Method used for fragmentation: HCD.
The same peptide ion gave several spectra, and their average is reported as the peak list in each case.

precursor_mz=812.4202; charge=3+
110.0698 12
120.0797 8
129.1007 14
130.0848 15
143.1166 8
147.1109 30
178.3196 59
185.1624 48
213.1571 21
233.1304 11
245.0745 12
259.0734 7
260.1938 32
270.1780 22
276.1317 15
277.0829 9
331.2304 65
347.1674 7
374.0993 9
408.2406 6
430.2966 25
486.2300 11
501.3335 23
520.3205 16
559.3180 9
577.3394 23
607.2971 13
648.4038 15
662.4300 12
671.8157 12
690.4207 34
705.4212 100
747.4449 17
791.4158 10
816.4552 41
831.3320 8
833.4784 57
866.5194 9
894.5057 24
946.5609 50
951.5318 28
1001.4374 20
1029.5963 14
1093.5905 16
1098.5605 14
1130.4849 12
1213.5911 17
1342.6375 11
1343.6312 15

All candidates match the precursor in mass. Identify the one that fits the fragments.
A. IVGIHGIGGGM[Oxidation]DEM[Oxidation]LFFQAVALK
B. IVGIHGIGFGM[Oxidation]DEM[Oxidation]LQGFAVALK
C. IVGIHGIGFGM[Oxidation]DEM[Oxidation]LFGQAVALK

IVGIHGIGFGM[Oxidation]DEM[Oxidation]LQGFAVALK, listed as B.

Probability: 99%
Explained peaks:
705.42 → y7
331.23 → y3
833.48 → y8
946.56 → y9
185.16 → a2
816.46 → y8-17
690.42 → b7
260.19 → y2
147.11 → y1
951.53 → b10
430.30 → y4
894.51 → b9
577.34 → b6
501.33 → y5
270.18 → b3
213.16 → b2
747.44 → b8
1213.59 → b12
520.32 → b5
1093.59 → y10
648.40 → y6
1343.63 → b13 iso1
130.08 → y1-17
276.13 → int GFA
1029.60 → y10-64
1098.56 → b11
129.10 → y1-18
607.30 → b12^2
245.07 → int DE
110.07 → imm. H
662.43 → a7
671.82 → b13^2
1342.64 → b13
866.52 → a9
277.08 → int EM[Oxidation]
120.08 → imm. F
259.07 → int EM[Oxidation]-18